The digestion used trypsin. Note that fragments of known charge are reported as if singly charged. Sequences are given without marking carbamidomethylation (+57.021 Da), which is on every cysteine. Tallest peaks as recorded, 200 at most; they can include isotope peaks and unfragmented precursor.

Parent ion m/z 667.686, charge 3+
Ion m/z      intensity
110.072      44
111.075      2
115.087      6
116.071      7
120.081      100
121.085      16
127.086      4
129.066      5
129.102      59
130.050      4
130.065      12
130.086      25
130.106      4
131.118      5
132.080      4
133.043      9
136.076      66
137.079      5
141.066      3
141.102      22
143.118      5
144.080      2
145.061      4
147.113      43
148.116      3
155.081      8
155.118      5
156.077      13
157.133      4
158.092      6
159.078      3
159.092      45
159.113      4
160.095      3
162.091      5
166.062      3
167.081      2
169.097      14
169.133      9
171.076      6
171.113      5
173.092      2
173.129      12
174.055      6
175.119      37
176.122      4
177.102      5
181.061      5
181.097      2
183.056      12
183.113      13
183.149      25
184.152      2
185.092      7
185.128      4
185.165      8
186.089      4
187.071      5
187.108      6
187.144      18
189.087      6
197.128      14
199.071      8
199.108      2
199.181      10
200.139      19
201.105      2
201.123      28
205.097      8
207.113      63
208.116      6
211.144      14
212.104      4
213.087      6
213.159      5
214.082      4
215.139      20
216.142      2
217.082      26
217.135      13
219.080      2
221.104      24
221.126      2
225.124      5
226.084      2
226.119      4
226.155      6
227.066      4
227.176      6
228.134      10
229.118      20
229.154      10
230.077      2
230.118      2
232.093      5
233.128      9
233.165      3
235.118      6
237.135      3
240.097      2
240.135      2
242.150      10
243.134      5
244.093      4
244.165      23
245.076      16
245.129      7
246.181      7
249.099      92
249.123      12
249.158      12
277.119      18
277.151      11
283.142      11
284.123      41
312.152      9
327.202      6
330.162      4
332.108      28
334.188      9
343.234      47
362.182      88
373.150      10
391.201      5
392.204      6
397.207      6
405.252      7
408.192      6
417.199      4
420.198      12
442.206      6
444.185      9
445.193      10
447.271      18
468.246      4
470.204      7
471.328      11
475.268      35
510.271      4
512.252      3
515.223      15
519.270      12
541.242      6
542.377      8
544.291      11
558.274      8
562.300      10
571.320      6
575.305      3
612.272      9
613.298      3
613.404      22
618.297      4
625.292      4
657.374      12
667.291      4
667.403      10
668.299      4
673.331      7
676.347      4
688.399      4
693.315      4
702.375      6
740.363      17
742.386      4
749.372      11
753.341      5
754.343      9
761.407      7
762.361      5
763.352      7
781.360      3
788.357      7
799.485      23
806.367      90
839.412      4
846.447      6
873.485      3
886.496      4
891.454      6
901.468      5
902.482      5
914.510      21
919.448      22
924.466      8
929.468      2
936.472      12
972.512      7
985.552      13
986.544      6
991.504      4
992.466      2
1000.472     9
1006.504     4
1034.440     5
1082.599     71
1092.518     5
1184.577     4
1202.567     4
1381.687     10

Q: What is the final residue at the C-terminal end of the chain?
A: It is lysine (K).

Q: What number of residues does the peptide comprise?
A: Length: 18 residues.

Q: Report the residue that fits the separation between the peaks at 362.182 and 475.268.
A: Measured gap 113.086 versus residue mass 113.084: a match to leucine or isoleucine (L/I).

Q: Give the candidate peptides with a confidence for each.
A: [-17.0265]-QHLLSEDLPADWAAKPVK (near certain, 99%)

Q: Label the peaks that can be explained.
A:
147.113	y1
246.181	y2
343.234	y3
471.328	y4
613.404	y6
799.485	y7
914.510	y8
985.552	y9
1082.599	y10
249.099	b2
362.182	b3
475.268	b4
562.300	b5
806.367	b7
919.448	b8
1202.567	b11
129.102	y1-H2O
130.086	y1-NH3
229.154	y2-NH3
544.291	b5-H2O
673.331	b6-H2O
788.357	b7-H2O
221.104	a2
334.188	a3
447.271	a4
891.454	a8
284.123	int PAD
332.108	int SED
373.150	int ADW
397.207	int DLPA
444.185	int ADWA
445.193	int LSED
470.204	int PADW
541.242	int PADWA
110.072	immonium H
159.092	immonium W
111.075	immonium H+i
148.116	y1+i
160.095	immonium W+i

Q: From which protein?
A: Protein disulfide-isomerase (SFRICE_018487, A0A2H1VU96, Spodoptera frugiperda), residues 351 to 368; number of other genes with the same peptide: 1.

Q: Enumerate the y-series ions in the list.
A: y1, y2, y3, y4, y6, y7, y8, y9 and y10.